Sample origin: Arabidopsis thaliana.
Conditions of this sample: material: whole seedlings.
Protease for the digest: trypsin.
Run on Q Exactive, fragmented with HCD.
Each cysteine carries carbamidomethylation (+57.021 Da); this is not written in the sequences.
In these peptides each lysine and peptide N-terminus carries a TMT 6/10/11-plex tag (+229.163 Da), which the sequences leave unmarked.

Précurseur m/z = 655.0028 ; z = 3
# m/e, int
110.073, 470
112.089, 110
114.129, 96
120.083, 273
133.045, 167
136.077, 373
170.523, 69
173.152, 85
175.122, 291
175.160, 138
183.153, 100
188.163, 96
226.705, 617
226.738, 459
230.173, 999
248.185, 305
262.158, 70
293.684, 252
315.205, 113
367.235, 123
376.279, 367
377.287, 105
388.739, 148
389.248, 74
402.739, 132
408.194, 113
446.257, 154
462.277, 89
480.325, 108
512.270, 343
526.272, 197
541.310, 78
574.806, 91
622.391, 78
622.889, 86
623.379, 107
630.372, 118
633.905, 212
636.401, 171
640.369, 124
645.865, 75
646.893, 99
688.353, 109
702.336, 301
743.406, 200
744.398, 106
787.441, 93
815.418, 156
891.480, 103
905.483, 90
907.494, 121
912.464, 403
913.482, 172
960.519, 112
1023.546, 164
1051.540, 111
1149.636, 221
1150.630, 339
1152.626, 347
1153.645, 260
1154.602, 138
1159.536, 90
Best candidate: RAEAFSCPINYYSR (prob. 99%)
Elemental formula: C84[13C]4H132N23[15N]O25S; Calculated monoisotopic mass: 1961.9621 Da; Mass error: +12.5 ppm; Protein: Glyoxylate/hydroxypyruvate reductase A HPR2 (HPR2, Q9CA90); Neutral mass: 1961.987 Da
Annotation:
112.09 → immonium R-NH3
120.08 → immonium F
133.05 → immonium C(cam)
136.08 → immonium Y
175.12 → y1
230.17 → tag ion
262.16 → y2
293.68 → b3 2+
402.74 → b5 2+
408.19 → y3-NH3
446.26 → b6 2+
526.27 → b7 2+
574.81 → b8 2+
640.37 → b4-NH3
688.35 → b10 2+
702.34 → y5
787.44 → b5-NH3
815.42 → y6
912.46 → y7
913.48 → y7 isotope
1023.55 → a7
1051.54 → b7
1159.54 → y9